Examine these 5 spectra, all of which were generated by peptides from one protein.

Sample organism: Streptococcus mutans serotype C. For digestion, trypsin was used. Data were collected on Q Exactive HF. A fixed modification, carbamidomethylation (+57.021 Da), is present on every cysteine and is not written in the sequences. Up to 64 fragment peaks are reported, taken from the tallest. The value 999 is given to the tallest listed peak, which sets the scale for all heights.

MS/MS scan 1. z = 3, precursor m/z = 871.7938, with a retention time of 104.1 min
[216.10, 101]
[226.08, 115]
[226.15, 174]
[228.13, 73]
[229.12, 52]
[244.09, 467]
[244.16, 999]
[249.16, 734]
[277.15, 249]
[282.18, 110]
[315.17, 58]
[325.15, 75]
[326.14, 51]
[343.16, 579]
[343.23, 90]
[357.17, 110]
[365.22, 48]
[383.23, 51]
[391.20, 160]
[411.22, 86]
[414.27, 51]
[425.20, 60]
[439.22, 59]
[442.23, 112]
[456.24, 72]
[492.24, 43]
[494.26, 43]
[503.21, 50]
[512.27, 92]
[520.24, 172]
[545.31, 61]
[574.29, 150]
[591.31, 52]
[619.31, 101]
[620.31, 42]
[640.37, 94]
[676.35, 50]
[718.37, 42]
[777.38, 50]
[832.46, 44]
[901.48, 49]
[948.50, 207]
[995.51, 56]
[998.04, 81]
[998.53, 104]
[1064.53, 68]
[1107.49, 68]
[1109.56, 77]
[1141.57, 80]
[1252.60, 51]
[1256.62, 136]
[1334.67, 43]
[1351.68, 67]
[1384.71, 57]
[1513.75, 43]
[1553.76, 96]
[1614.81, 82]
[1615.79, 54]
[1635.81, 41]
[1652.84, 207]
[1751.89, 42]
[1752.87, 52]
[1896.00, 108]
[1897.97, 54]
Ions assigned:
244.16: y2+
343.23: y3+
414.27: y4+
545.31: y5+
832.46: y8+
995.51: y9+
1109.56: y10+
1256.62: y11+
1384.71: y12+
1513.75: y13+
1614.81: y14+
1896.00: y17+
948.50: y17++
998.04: y18++
277.15: b2+
391.20: b3+
520.24: b4+
619.31: b5+
718.37: b6+
226.15: y2-H2O+
620.31: y11-NH3++
503.21: b4-NH3+
249.16: a2+
492.24: a4+
591.31: a5+
216.10: internal-NE-CO
226.08: internal-NE-H2O
228.13: internal-LN
229.12: internal-EV
244.09: internal-NE
282.18: internal-PAL
325.15: internal-NEV-H2O
343.16: internal-NEV
357.17: internal-LNE
383.23: internal-PALT
442.23: internal-NEVV
456.24: internal-LNEV
512.27: internal-PALTE
Top hit: YLNEVVPALTEKFNYTSVMAVPK (confident, 99%)

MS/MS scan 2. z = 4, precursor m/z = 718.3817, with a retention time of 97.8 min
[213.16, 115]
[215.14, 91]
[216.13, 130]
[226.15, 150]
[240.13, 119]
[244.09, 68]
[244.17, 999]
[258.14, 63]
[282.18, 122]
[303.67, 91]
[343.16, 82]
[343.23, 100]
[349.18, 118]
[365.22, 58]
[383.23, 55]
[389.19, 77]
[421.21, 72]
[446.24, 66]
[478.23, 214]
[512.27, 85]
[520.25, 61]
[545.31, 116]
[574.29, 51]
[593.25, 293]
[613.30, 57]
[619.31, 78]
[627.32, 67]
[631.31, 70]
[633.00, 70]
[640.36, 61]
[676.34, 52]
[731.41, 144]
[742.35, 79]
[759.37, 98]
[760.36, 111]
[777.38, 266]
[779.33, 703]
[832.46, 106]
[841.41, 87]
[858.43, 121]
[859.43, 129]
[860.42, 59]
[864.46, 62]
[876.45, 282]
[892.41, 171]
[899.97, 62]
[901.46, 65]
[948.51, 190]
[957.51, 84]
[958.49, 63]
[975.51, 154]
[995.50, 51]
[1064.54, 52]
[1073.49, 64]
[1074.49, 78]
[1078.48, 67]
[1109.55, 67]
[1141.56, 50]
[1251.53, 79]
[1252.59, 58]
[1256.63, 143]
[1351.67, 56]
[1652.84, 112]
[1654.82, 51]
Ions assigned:
244.17: y2+
343.23: y3+
545.31: y5+
731.41: y7+
832.46: y8+
1109.55: y10+
1256.63: y11+
864.46: y15++
899.97: y16++
948.51: y17++
258.14: b2+
421.21: b3+
777.38: b6+
876.45: b7+
975.51: b8+
226.15: y2-H2O+
240.13: b2-H2O+
631.31: b5-NH3+
759.37: b6-H2O+
858.43: b7-H2O+
957.51: b8-H2O+
958.49: b8-NH3+
215.14: internal-LT
244.09: internal-NE
282.18: internal-PAL
343.16: internal-NEV
383.23: internal-PALT
389.19: internal-SVMA
512.27: internal-PALTE
859.43: b7-H2O+ M+1
Top hit: EKYLNEVVPALTEKFNYTSVMAVPK (confident, 99%)
Probable second peptide in the scan: VLAEMTQQGDWIWDESSR, 3+, precursor 717.66. Ions: b2+ 213.16, y3+ 349.18, y4+ 478.23, y5+ 593.25, y6+ 779.33, y7+ 892.41, b10+ 1073.49

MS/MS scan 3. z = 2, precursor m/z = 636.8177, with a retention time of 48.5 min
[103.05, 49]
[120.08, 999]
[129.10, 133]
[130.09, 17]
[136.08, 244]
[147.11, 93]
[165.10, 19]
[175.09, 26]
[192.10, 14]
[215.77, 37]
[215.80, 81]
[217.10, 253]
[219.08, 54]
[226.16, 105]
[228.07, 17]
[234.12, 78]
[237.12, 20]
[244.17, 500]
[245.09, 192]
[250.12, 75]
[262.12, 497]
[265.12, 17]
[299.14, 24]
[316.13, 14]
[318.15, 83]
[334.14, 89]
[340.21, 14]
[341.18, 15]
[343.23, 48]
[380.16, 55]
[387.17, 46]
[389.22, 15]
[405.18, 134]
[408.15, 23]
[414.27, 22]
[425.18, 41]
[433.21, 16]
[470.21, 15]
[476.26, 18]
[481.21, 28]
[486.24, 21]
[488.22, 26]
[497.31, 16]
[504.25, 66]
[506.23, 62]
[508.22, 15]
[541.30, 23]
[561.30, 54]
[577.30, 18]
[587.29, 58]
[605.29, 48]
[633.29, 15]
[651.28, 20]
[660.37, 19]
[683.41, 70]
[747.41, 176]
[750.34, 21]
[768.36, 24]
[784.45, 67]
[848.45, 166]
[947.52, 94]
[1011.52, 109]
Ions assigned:
147.11: y1+
244.17: y2+
343.23: y3+
414.27: y4+
561.30: y5+
660.37: y6+
747.41: y7+
848.45: y8+
1011.52: y9+
262.12: b2+
425.18: b3+
129.10: y1-H2O+
130.09: y1-NH3+
226.16: y2-H2O+
497.31: y5-CH4SO+
683.41: y7-CH4SO+
784.45: y8-CH4SO+
947.52: y9-CH4SO+
245.09: b2-NH3+
408.15: b3-NH3+
508.22: b4-H2O+
234.12: a2+
219.08: internal-M(ox)A
237.12: internal-YT-CO
265.12: internal-YT
316.13: internal-SVM(ox)-H2O
318.15: internal-VM(ox)A
334.14: internal-SVM(ox)
405.18: internal-SVM(ox)A
120.08: immonium F
136.08: immonium Y
Top hit: FNYTSVM(ox)AVPK (confident, 99%)

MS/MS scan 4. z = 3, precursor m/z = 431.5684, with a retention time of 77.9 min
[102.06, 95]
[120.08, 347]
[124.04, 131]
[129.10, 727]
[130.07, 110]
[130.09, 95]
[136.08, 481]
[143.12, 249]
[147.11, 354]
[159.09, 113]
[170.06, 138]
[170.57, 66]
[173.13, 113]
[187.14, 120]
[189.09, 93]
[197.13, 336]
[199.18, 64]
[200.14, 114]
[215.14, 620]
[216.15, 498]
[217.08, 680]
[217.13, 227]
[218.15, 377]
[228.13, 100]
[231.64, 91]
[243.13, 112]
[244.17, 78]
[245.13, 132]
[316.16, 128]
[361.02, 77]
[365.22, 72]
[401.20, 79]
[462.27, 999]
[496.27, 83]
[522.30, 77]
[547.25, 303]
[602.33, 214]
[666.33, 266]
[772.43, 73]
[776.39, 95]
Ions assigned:
147.11: y1+
218.15: y2+
365.22: y3+
462.27: y4+
231.64: y4++
666.33: y6+
243.13: b2+
129.10: y1-H2O+
130.09: y1-NH3+
200.14: y2-H2O+
602.33: y6-CH4SO+
772.43: y8-CH4SO+
496.27: b5-H2O+
102.06: a1+
215.14: a2+
228.13: internal-GLG
316.16: internal-PFA
120.08: immonium F
Top hit: ELLTGLGM(ox)PFAK (confident, 99%)

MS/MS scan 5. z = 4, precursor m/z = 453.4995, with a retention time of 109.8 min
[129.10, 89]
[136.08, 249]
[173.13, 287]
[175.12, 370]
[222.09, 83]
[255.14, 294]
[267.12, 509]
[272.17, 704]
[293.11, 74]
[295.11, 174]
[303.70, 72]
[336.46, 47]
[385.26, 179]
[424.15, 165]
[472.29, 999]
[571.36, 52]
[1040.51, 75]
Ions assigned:
175.12: y1+
272.17: y2+
385.26: y3+
472.29: y4+
571.36: y5+
295.11: b2+
424.15: b3+
1040.51: b8+
255.14: y2-NH3+
267.12: a2+
293.11: internal-YE
136.08: immonium Y
Top hit: MYEFLDKLVTVSLPR (confident, 99%)

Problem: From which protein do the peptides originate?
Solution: Large ribosomal subunit protein uL5 (rplE, Q8DS25).

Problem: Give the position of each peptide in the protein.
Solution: EKYLNEVVPALTEKFNYTSVMAVPK (7-31), YLNEVVPALTEKFNYTSVMAVPK (9-31), FNYTSVMAVPK (21-31), MYEFLDKLVTVSLPR (97-111), ELLTGLGMPFAK (169-180).

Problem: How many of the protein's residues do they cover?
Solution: They cover 29% of the protein, 52 of its 180 residues.